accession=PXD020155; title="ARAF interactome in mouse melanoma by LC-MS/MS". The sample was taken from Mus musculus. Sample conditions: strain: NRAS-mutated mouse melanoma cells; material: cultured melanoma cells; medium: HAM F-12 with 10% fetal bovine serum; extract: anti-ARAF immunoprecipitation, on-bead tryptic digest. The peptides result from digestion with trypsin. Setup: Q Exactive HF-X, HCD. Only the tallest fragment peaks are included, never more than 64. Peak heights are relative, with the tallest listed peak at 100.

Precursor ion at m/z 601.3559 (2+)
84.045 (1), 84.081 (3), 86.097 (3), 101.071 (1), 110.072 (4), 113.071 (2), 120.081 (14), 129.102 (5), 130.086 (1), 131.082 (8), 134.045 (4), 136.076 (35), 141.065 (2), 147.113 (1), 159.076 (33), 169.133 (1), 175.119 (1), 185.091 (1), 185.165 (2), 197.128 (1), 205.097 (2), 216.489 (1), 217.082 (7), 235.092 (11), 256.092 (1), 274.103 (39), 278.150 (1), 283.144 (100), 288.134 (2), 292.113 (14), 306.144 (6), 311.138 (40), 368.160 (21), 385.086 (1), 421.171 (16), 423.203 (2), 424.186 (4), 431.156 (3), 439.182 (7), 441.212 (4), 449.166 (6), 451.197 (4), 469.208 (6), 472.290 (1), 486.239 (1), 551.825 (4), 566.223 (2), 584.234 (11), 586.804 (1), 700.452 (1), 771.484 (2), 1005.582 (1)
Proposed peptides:
- VPSFAAGRVIGK	probable, 90%
Chemical formula: C55H92N16O14 | Theoretical neutral mass: 1200.6979 Da | Precursor error: -0.5 ppm | Share of listed intensity explained: 9% | Protein: Insulin-like growth factor 2 mRNA-binding protein 3 (Igf2bp3, Q9CPN8) | Position in protein: 494-505 | Order not fixed by the main ion series: S3-F4, A6-G11
Matched peaks: 84.081 (immonium K-NH3); 86.097 (immonium L/I); 120.081 (immonium F); 129.102 (y1-H2O+); 130.086 (y1-NH3+); 147.113 (y1+); 169.133 (a2+); 197.128 (b2+); 551.825 (y11++); 700.452 (y7+); 771.484 (y8+); 1005.582 (y10+)